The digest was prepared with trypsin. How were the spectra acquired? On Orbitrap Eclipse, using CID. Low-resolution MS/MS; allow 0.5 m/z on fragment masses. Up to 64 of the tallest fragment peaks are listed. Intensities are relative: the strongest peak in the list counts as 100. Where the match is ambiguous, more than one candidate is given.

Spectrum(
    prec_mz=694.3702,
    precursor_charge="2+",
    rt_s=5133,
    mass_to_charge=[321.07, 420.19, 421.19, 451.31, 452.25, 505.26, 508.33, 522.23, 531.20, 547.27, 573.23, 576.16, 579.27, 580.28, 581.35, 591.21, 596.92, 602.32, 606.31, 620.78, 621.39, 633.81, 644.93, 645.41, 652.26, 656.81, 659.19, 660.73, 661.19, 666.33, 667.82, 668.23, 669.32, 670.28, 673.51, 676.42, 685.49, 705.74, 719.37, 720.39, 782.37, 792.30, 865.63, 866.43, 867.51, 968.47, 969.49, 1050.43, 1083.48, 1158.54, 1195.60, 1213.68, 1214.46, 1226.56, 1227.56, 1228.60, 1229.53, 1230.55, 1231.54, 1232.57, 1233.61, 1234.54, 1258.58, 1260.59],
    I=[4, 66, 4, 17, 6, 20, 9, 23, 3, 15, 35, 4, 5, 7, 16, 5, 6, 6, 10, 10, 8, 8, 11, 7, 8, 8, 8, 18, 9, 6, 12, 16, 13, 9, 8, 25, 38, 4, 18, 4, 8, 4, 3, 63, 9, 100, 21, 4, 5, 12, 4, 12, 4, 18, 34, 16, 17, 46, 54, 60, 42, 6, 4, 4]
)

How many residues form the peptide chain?
8 residues.

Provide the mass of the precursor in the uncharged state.
From (m/z − 1.00728) × 2 we get 1386.726 Da.

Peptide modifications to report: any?
Yes. Modification entry: a TMTpro tag on the N-terminus.

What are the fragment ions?
321.07,y2-NH3
420.19,b1
421.19,b1 iso1
505.26,y4-NH3
522.23,y4
606.31,b2
652.26,y5-NH3
669.32,y5
685.49,prec-H2O²⁺
719.37,b3
720.39,b3 iso1
782.37,y6
866.43,b4
867.51,b4 iso1
968.47,y7
969.49,y7 iso1
1050.43,b6
1195.60,b7-H2O
1213.68,b7

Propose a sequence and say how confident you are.
[TMTpro]-DWLFPSYR
Confidence: 99%
Also possible: none found

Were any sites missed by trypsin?
It has none.